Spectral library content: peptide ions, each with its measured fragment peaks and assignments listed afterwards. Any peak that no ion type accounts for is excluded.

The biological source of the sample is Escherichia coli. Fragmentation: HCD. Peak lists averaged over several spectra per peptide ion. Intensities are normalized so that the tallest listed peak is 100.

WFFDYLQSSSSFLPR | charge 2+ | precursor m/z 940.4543
101.071 <25> [immonium Q]
120.081 <68> [immonium F]
136.075 <68> [immonium Y]
159.091 <100> [immonium W]
175.119 <51> [y1]
233.164 <27> [internal FL-CO]
242.150 <45> [internal LQ]
261.161 <46> [internal FL]
272.171 <43> [y2]
306.159 <70> [a2]
334.154 <47> [b2]
793.420 <30> [y7]
880.451 <75> [y8]
991.483 <25> [y9-NH3]
1008.509 <99> [y9]
1121.595 <67> [y10]
1284.662 <33> [y11]
1399.686 <39> [y12]
1546.757 <53> [y13]
ID confidence: 99%

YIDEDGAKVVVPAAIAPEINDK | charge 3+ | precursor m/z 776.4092
227.104 <11> [internal PE]
240.136 <40> [internal PAA]
244.131 <35> [y2-H2O]
249.162 <36> [a2]
277.157 <11> [b2]
358.188 <14> [y6^2+]
376.186 <14> [y3]
489.271 <14> [y4]
569.262 <11> [internal PEIND]
569.813 <15> [y11^2+]
570.325 <11> [y11^2+ isotope]
715.367 <100> [y6]
786.404 <58> [y7]
899.489 <25> [y8]
970.524 <26> [y9]
991.481 <20> [b9]
1041.564 <14> [y10]
1090.549 <26> [b10]
1138.618 <37> [y11]
1189.618 <32> [b11]
1428.753 <11> [b14]
ID confidence: 99%

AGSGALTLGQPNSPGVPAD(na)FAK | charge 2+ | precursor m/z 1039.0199
120.081 <51> [immonium F]
129.102 <75> [y1-H2O]
130.087 <52> [y1-NH3]
147.113 <98> [y1]
169.097 <29> [internal PA]
216.098 <33> [b3]
218.150 <84> [y2]
255.109 <33> [b4-H2O]
273.120 <50> [b4]
316.161 <49> [a5]
326.146 <43> [b5-H2O]
344.156 <71> [b5]
365.219 <76> [y3]
427.194 <28> [internal QPNS]
502.230 <32> [y4]
540.278 <39> [b7-H2O]
670.317 <63> [y6]
923.458 <30> [y9]
1221.589 <100> [y12]
1406.667 <83> [y14]
1519.757 <39> [y15]
1620.803 <45> [y16]
1712.824 <73> [b19]
ID confidence: 99%